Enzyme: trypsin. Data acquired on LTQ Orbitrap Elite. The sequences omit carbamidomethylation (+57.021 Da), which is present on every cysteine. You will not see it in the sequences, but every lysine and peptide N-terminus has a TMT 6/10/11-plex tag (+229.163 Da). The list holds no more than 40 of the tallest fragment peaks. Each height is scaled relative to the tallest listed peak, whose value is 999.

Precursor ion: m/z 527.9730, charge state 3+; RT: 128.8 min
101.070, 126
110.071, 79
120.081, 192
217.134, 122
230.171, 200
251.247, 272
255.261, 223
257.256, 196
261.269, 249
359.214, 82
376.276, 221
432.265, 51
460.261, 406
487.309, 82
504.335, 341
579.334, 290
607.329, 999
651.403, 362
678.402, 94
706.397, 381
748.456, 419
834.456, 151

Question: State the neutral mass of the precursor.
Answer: Subtract 1.00728 from the m/z and multiply the result by 3: 1580.897 Da.

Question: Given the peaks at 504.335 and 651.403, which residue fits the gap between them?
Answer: That is a gap of 147.068, so it matches phenylalanine (F) (residue mass 147.068).

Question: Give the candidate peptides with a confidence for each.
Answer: ETFVQPFQK
Match confidence: 0.99
Also possible: none close

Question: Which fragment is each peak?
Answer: b_3 = 607.33, y_4 = 748.46, b_2 = 460.26, b_4 = 706.40, y_3 = 651.40, y_2 = 504.34, a_3 = 579.33, y_1 = 376.28, intact tag = 230.17, imm. F = 120.08, b_5 = 834.46, imm. Q = 101.07, a_4 = 678.40, b_1 = 359.21, y_2-NH3 = 487.31, a_2 = 432.27

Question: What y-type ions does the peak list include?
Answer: y1, y2, y3 and y4.

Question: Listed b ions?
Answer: b1, b2, b3, b4 and b5.

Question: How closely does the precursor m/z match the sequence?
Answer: Calculation gives m/z 527.9729, hence an error of +0.2 ppm.